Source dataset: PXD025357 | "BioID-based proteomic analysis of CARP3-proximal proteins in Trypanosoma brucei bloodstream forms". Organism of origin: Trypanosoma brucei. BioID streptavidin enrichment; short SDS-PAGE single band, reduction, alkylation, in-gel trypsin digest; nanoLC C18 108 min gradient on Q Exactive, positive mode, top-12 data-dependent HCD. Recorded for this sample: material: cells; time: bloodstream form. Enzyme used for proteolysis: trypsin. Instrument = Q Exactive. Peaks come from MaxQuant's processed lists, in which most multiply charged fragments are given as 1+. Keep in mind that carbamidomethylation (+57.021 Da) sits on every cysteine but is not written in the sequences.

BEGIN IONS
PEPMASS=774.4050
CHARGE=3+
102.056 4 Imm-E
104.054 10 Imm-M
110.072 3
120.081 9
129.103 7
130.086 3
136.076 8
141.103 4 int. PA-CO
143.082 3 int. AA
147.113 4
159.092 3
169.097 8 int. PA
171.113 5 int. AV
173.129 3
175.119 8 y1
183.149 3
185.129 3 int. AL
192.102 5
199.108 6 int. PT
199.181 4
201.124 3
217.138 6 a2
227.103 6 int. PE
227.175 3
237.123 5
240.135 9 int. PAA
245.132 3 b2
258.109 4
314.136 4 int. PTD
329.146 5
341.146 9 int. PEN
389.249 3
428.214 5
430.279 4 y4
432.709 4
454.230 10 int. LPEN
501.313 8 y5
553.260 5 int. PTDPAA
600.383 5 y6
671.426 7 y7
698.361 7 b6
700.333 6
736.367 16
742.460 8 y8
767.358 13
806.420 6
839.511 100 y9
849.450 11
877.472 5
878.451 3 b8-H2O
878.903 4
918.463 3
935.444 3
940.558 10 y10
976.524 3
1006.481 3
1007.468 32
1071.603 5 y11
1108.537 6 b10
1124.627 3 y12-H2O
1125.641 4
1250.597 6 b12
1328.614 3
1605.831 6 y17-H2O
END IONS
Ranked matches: {"MLPENLPTDPAAMTPAAVAAALR": "very strong, 99%"}
Elemental formula: C101H169N27O31S2 | Monoisotopic mass: 2320.1919 Da | Error: +0.5 ppm | Explained intensity: 59% | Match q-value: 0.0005 | Observed mass: 2320.193 Da | Residues the ladder does not order: M1-L2, P3-L6, P7-P10, A20-L22